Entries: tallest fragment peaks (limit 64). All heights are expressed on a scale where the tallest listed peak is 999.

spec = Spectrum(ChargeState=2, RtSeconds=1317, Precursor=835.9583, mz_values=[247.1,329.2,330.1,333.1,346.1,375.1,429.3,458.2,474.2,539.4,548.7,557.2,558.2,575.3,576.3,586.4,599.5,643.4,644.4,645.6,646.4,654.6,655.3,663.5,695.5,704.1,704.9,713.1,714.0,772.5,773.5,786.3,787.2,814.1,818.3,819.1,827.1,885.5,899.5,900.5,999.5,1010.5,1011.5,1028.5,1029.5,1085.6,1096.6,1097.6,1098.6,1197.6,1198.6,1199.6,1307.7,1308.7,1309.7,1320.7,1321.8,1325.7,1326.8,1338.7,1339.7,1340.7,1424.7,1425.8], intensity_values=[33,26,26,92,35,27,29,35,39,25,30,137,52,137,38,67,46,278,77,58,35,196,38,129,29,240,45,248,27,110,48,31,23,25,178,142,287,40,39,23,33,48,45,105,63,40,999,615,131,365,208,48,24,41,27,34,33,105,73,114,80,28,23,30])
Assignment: VFVQTPNLEGPGVSVK
Reliability: very strong
Modified residues: none
Formula: C76H123N19O23
Precursor error: -1.1 ppm
Explained intensity: 81%
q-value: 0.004
Protein match: Collagen alpha-1(XII) chain (COL12A1, Q99715)
Location: 2272-2287
Taxon: Homo sapiens
Neutral mass: 1669.902 Da
Cleavage: one end was not made by the enzyme
Peak identities: b2 = 247.1, b3-NH3 = 329.2, y3 = 333.1, b3 = 346.1, b4 = 474.2, b5-H2O = 557.2, b5 = 575.3, b5 M+1 = 576.3, y6 = 586.4, y12++ = 599.5, y7 = 643.4, y13-H2O++ = 654.6, y13++ = 663.5, y14-H2O++ = 704.1, y14++ = 713.1, y8 = 772.5, y8 M+1 = 773.5, prec-H2O++ = 827.1, y9 = 885.5, b8 = 899.5, b8 M+1 = 900.5, y10 = 999.5, b9-H2O = 1010.5, b9 = 1028.5, b9 M+1 = 1029.5, b10 = 1085.6, y11 = 1096.6, y11 M+1 = 1097.6, y12 = 1197.6, y12 M+1 = 1198.6, y13-H2O = 1307.7, y13-NH3 = 1308.7, y13-NH3 M+1 = 1309.7, b13-H2O = 1320.7, y13 = 1325.7, y13 M+1 = 1326.8, b13 = 1338.7, b13 M+1 = 1339.7, y14 = 1424.7, b14 = 1425.8

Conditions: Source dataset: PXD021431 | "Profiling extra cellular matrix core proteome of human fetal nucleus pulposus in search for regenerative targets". The sample was obtained from Homo sapiens. The sample: material: nucleus pulposus tissue; extract: total protein (RIPA and 2% SDS), SDS-PAGE pre-fractionated. The enzyme used for digestion was trypsin. Recorded with CID fragmentation (instrument: LTQ Orbitrap Velos). Fragments were measured at unit resolution, so match them within 0.5 m/z.